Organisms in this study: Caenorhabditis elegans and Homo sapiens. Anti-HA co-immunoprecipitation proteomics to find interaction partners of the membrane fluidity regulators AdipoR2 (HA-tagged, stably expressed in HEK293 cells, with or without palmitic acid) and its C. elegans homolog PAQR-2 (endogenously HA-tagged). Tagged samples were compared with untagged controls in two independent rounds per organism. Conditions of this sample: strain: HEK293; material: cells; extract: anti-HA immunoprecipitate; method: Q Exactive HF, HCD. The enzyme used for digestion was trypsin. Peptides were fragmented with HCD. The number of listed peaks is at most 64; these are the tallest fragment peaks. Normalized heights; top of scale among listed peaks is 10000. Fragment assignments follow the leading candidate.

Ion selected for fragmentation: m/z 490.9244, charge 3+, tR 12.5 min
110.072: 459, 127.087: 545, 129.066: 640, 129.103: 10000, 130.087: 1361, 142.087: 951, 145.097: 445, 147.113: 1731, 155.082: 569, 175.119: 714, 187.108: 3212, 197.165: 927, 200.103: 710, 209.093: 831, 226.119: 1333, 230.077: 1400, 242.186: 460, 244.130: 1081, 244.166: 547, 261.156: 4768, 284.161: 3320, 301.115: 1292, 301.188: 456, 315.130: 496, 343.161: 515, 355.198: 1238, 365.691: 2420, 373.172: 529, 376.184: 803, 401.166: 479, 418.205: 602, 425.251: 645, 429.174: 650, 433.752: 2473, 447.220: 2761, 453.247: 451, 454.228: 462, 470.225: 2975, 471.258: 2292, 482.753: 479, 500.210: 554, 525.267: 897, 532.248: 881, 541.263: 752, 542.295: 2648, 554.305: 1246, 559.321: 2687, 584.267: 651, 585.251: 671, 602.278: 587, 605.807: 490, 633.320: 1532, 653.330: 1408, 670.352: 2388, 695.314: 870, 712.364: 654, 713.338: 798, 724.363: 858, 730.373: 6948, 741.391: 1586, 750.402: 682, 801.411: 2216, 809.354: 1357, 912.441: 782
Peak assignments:
ion	m/z
y1	147.113
y2	261.156
y3	376.184
y4	447.220
y5	633.320
y6	730.373
y6++	365.691
y7	801.411
b2	242.186
b4	471.258
b5	542.295
b6	670.352
b7	741.391
b11++	605.807
y1-H2O	129.103
y1-NH3	130.087
y2-NH3	244.130
y6-H2O	712.364
y8-NH3	912.441
b4-H2O	453.247
b4-NH3	454.228
b5-NH3	525.267
b6-NH3	653.330
b7-NH3	724.363
internal AQ	200.103
internal ND	230.077
internal PK[+58.0055]	284.161
internal NDA	301.115
internal DAQ	315.130
internal LND	343.161
internal APK[+58.0055]	355.198
internal K[+58.0055]AD	373.172
internal NDAQ	429.174
internal PK[+58.0055]AD	470.225
internal PK[+58.0055]ADN	584.267
Best match: KLNDAQAPK[+58.0055]ADNK (75%)
Neutral mass: 1469.751 Da